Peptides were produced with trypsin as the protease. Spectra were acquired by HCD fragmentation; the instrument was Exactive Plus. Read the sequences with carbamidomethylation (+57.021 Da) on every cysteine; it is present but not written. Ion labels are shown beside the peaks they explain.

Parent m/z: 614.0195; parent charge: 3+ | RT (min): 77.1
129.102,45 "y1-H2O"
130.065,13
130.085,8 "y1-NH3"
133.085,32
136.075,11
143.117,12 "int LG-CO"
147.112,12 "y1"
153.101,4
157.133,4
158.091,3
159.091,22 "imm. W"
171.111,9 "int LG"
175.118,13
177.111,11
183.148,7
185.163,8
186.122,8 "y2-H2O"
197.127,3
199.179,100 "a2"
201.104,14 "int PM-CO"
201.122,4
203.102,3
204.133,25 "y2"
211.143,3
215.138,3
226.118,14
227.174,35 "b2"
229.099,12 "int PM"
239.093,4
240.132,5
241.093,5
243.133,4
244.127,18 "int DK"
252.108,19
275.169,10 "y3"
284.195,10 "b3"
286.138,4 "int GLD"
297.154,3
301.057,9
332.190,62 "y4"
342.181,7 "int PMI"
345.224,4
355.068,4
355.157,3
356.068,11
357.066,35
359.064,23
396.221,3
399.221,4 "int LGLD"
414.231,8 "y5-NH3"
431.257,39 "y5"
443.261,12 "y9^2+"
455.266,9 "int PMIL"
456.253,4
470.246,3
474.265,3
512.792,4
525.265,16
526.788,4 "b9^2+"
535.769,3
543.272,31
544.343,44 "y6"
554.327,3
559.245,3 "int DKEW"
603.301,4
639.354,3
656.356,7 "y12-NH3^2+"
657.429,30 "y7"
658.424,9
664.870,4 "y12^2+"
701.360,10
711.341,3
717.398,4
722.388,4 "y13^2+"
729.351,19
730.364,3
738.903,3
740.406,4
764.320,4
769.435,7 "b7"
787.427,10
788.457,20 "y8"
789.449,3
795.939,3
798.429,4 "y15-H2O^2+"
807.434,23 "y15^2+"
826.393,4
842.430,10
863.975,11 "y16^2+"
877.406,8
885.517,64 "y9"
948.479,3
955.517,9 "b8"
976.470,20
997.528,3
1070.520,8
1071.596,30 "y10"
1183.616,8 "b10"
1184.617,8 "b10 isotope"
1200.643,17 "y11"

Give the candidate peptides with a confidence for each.
1. ILGLDKEWPMILVGAGK (99%)